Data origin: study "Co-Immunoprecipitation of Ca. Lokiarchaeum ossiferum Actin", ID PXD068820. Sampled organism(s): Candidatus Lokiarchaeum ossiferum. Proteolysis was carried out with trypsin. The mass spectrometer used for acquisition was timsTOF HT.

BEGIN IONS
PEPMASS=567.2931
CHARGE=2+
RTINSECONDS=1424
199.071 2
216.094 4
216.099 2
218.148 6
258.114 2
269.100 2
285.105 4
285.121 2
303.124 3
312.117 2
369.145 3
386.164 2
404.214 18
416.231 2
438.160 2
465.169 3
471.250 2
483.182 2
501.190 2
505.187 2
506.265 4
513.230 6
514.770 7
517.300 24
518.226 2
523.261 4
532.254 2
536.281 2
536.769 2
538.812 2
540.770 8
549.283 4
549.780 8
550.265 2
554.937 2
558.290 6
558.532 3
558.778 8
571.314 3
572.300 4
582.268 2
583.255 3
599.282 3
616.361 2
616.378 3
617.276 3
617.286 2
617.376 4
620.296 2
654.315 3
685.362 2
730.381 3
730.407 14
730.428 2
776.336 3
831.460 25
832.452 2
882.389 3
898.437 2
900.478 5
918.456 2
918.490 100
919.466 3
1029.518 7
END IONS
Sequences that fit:
#1 SQSTNVLGEAK	99%
PTMs: none
Elemental formula: C46H80N14O19
Calculated mass: 1132.5724 Da
Share of listed intensity explained: 68%
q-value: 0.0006
Protein: Immunoglobulin G-binding protein A (spa, P38507)
Residues: 134-144
Species: Staphylococcus aureus
Precursor neutral mass: 1132.572 Da
Specificity: one end was not made by the enzyme
Residues whose order the peaks leave open: S1-Q2, G8-E9, A10-K11
Peak assignments: [(218.148, "y2"), (404.214, "y4"), (517.300, "y5"), (616.361, "y6"), (730.407, "y7"), (831.460, "y8"), (416.231, "y8(2+)"), (918.490, "y9"), (216.099, "b2"), (303.124, "b3"), (518.226, "b5"), (617.286, "b6"), (730.381, "b7"), (900.478, "y9-H2O"), (1029.518, "y10-NH3"), (514.770, "y10-H2O(2+)"), (199.071, "b2-NH3"), (285.121, "b3-H2O"), (386.164, "b4-H2O"), (501.190, "b5-NH3"), (599.282, "b6-H2O"), (898.437, "b9-H2O"), (558.290, "precursor-H2O(2+)"), (558.778, "precursor-NH3(2+)")]